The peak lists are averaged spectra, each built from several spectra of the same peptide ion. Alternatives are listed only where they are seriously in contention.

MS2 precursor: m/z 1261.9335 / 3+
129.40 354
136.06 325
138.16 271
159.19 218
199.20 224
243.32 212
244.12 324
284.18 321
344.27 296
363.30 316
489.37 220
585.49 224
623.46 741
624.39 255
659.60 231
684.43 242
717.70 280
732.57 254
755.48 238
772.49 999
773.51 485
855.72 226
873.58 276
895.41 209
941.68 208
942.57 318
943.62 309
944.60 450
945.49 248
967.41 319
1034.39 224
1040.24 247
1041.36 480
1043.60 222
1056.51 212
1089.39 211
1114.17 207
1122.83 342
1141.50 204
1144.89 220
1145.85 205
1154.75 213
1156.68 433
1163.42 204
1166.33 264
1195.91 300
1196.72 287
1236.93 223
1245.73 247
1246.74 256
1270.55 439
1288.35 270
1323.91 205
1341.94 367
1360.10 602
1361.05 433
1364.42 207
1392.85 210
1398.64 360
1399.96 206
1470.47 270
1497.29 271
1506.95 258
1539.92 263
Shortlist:
#1 HDRPFTLSMANAGPNTN(deam)GSQFFFTTVATPWLDNK	likely
#2 HDRPFTLSMANAGPNTNGSQ(deam)FFFTTVATPWLDNK	long shot
#3 HDRPFTLSMANAGPN(deam)TNGSQFFFTTVATPWLDNK	long shot
Same sequence; the site is what is uncertain.
Peaks accounted for for the first candidate:
129.40 354 none
136.06 325 none
138.16 271 none
159.19 218 imm(W)
199.20 224 none
243.32 212 y_2-H2O
244.12 324 none
284.18 321 none
344.27 296 none
363.30 316 none
489.37 220 y_4
585.49 224 none
623.46 741 y_11^2+
624.39 255 none
659.60 231 none
684.43 242 none
717.70 280 none
732.57 254 none
755.48 238 y_6-NH3
772.49 999 y_6
773.51 485 y_6 M+1
855.72 226 none
873.58 276 y_7
895.41 209 none
941.68 208 none
942.57 318 none
943.62 309 none
944.60 450 y_8
945.49 248 y_8 M+1
967.41 319 none
1034.39 224 none
1040.24 247 none
1041.36 480 none
1043.60 222 y_9
1056.51 212 none
1089.39 211 none
1114.17 207 b_21-H2O^2+
1122.83 342 b_21^2+
1141.50 204 none
1144.89 220 none
1145.85 205 none
1154.75 213 none
1156.68 433 b_10
1163.42 204 none
1166.33 264 none
1195.91 300 none
1196.72 287 none
1236.93 223 none
1245.73 247 y_11
1246.74 256 none
1270.55 439 none
1288.35 270 none
1323.91 205 none
1341.94 367 none
1360.10 602 none
1361.05 433 none
1364.42 207 none
1392.85 210 y_12
1398.64 360 b_13
1399.96 206 none
1470.47 270 none
1497.29 271 none
1506.95 258 b_28^2+ or y_28-H2O^2+
1539.92 263 y_13

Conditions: organism=Zea mays. These are HCD spectra. Expect fragment mass errors of up to 0.5 m/z.